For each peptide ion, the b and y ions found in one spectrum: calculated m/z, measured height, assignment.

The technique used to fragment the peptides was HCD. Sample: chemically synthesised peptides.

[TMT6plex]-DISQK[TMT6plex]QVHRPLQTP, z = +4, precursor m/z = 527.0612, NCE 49
116.071,999 "y1+";217.118,130 "y2+";345.197,559 "b1+";458.281,260 "b2+";465.610,20 "b8+++";515.818,300 "b5++";517.644,30 "b9+++";545.313,160 "b3+";549.988,30 "y12+++";579.848,330 "b6++"
587.683,30 "y13+++";629.382,120 "b7++";630.376,30 "b12+++";673.372,80 "b4+";697.911,90 "b8++";711.415,10 "y6+";780.962,10 "y11++";1257.757,10 "b7+"

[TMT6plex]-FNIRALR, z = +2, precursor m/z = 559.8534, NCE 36
175.119,999 "y1+";288.203,87 "y2+";359.240,203 "y3+";371.738,43 "y6++";377.239,159 "b1+";380.737,232 "b4++";416.256,87 "b5++";472.798,159 "b6++";491.282,348 "b2+";515.341,58 "y4+"
604.366,203 "b3+";628.425,58 "y5+";742.468,130 "y6+";760.467,434 "b4+";831.504,130 "b5+"

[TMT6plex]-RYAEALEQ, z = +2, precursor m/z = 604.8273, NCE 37
147.076,579 "y1+";276.119,50 "y2+";375.211,669 "b4++";386.271,110 "b1+";389.203,10 "y3+";410.729,679 "b5++";460.240,10 "y4+";467.271,609 "b6++";531.793,999 "b7++";549.335,40 "b2+"
620.372,50 "b3+";749.414,579 "b4+";820.451,839 "b5+";933.536,430 "b6+";1062.578,390 "b7+"

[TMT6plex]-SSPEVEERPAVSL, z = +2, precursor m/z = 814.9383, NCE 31
219.134,130 "y2+";317.202,519 "b1+";318.202,80 "y3+";386.222,110 "y7++";404.234,829 "b2+";486.292,270 "y5+";572.296,999 "b8++";620.822,50 "b9++";630.330,549 "b4+";642.393,300 "y6+"
656.341,100 "b10++";705.875,260 "b11++";729.398,350 "b5+";749.391,300 "b12++";771.436,969 "y7+";858.441,929 "b6+";900.479,130 "y8+";987.483,340 "b7+";999.547,290 "y9+";1143.584,70 "b8+"
1225.642,719 "y11+";1312.674,300 "y12+"

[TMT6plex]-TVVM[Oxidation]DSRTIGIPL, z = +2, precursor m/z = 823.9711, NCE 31
229.155,999 "y2+";331.218,230 "b1+";342.239,20 "y3+";430.286,270 "b2+";517.779,70 "b7++";529.355,200 "b3+";559.797,50 "y10++";568.303,70 "b8++";624.845,60 "b9++";653.355,340 "b10++"
676.390,40 "b4+";709.897,979 "b11++";758.424,80 "b12++";769.493,40 "y7+";791.417,559 "b5+";856.525,939 "y8+";971.552,60 "y9+";1118.587,40 "y10+";1217.656,70 "y11+";1305.703,30 "b10+"
1316.724,50 "y12+";1418.787,190 "b11+"

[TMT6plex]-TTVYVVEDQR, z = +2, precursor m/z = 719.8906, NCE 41
175.119,230 "y1+";303.178,999 "y2+";331.218,140 "b1+";418.204,50 "y3+";432.266,220 "b2+";531.334,290 "b3+";547.247,20 "y4+";646.315,20 "y5+";694.397,370 "b4+";745.384,30 "y6+"
793.466,170 "b5+";892.534,30 "b6+";908.447,40 "y7+";1007.516,20 "y8+";1021.577,10 "b7+";1108.563,30 "y9+";1136.604,20 "b8+"

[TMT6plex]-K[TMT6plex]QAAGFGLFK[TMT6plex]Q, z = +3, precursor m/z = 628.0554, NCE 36
147.076,110 "y1+";294.218,180 "b1++";326.205,30 "y3++";358.247,420 "b2++";393.766,679 "b3++";429.284,609 "b4++";457.795,649 "b5++";504.334,529 "y2+";531.329,539 "b6++";559.840,999 "b7++"
587.428,100 "b1+";616.382,779 "b8++";651.403,649 "y3+";689.916,290 "b9++";715.487,90 "b2+";764.487,150 "y4+";786.524,50 "b3+";821.508,450 "y5+";857.561,80 "b4+";868.545,40 "b10++"
914.582,110 "b5+";968.577,120 "y6+";1025.598,260 "y7+";1061.651,60 "b6+";1096.635,150 "y8+";1118.672,90 "b7+";1167.672,70 "y9+";1231.756,90 "b8+";1295.731,30 "y10+";1378.825,60 "b9+"

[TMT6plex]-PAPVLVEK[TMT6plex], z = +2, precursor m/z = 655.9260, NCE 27
327.223,20 "b1+";376.276,290 "y1+";398.260,999 "b2+";457.300,20 "y6++";505.318,150 "y2+";594.381,130 "b4+";604.387,130 "y3+";707.465,100 "b5+";717.471,110 "y4+";806.534,80 "b6+"
816.539,20 "y5+";913.592,460 "y6+";935.576,80 "b7+";984.629,50 "y7+"

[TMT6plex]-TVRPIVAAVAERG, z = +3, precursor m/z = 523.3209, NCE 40
232.140,458 "y2+";293.697,472 "b3++";331.218,291 "b1+";342.224,42 "b4++";361.183,69 "y3+";398.766,97 "b5++";430.286,333 "b2+";432.220,305 "y4+";448.300,83 "b6++";483.819,333 "b7++"
491.788,42 "y10++";519.337,999 "b8++";531.289,347 "y5+";568.871,708 "b9++";586.387,42 "b3+";602.326,472 "y6+";604.390,472 "b10++";619.372,83 "y12++";668.911,278 "b11++";673.363,916 "y7+"
772.431,555 "y8+";885.515,69 "y9+";982.568,624 "y10+";1037.667,111 "b8+";1136.735,42 "b9+"

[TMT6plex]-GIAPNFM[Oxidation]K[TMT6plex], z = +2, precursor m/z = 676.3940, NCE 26
287.192,143 "b1+";376.276,214 "y1+";400.276,571 "b2+";471.313,999 "b3+";682.409,71 "b5+";829.477,71 "b6+";881.475,571 "y5+";952.512,214 "y6+"

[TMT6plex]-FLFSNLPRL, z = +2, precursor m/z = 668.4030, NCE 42
132.102,10 "y1+";288.203,20 "y2+";377.239,749 "b1+";385.256,410 "y3+";490.323,609 "b2+";498.340,110 "y4+";602.856,110 "b8++";612.383,110 "y5+";637.391,480 "b3+";699.415,150 "y6+"
724.423,440 "b4+";838.466,999 "b5+";846.483,430 "y7+";951.550,220 "b6+";959.567,340 "y8+"

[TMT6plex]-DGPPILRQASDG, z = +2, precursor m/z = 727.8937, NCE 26
345.197,300 "b1+";690.378,999 "b11++";709.408,100 "b5+";1110.590,300 "y11+"